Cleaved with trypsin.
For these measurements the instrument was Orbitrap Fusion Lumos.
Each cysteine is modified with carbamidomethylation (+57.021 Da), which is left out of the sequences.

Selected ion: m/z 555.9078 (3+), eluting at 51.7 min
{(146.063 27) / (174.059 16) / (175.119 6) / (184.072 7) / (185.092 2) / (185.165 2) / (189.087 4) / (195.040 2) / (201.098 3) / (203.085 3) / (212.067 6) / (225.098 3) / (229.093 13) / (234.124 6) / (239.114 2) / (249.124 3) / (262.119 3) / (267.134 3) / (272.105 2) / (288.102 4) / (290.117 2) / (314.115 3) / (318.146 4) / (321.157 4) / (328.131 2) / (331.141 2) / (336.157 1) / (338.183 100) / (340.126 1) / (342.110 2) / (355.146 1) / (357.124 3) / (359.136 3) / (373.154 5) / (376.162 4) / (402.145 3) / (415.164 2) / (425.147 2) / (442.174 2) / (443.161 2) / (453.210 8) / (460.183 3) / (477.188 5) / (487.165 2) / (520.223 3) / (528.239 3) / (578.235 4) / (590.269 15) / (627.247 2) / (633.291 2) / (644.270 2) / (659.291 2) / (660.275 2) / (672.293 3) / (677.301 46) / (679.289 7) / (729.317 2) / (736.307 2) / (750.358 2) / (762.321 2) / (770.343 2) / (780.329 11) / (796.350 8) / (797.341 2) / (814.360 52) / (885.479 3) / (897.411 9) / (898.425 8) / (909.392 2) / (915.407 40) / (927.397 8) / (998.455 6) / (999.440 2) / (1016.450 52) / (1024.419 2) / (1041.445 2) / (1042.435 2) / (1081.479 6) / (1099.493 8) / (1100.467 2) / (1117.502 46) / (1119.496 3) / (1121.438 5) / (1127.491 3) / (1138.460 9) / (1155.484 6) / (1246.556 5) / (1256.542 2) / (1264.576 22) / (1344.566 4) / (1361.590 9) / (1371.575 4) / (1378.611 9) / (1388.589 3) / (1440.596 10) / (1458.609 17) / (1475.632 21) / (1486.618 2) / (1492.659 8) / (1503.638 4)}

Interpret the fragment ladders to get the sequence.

A neutral mass of 1664.702 Da follows from the precursor at m/z 555.9078 with charge 3+.

y series read C-terminus first; origin at water plus a proton (19.018):
y1 175.119: +156.101 = R
y2 338.183: +163.064 = Y
y3 453.210: +115.027 = D
y4 590.269: +137.059 = H
y5 677.301: +87.032 = S
y6 814.360: +137.059 = H
y7 915.407: +101.047 = T
y8 1016.450: +101.043 = T
y9 1117.502: +101.052 = T
y10 1264.576: +147.074 = F
y11 1378.611: +114.035 = N
y12 1492.659: +114.048 = N
Intact peptide (MH+) less the final y ion: 173.05 = M with the terminal +42.01

The b-ion series, read from the N-terminus, with a start of 1.007 (one proton):
b1 174.059: +173.052 = M with the terminal +42.01
b2 288.102: +114.043 = N
b3 402.145: +114.043 = N

For the matched peptide, (+42.01)-MNNFTTTHSHDYR, the calculated mass is 1664.700 Da.

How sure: 0.99
Interpreted peaks: 338.183 is y2, 814.360 is y6, 1016.450 is y8, 1117.502 is y9, 677.301 is y5, 915.407 is y7, 146.063 is a1, 1264.576 is y10, 1475.632 is y12-NH3, 174.059 is b1, 590.269 is y4, 229.093 is internal-NN, 1361.590 is y11-NH3, 1378.611 is y11, 796.350 is y6-H2O, 1492.659 is y12, 1099.493 is y9-H2O, 453.210 is y3, 234.124 is internal-NF-CO, 175.119 is y1, 477.188 is internal-HSHD, 1246.556 is y10-H2O, 288.102 is b2, 321.157 is y2-NH3, 376.162 is internal-NNF, 402.145 is b3, 262.119 is internal-NF, 225.098 is internal-HS, 201.098 is internal-NN-CO, 249.124 is internal-FT, 660.275 is y5-NH3, 797.341 is y6-NH3, 239.114 is internal-TH, 659.291 is y5-H2O, 340.126 is internal-SHD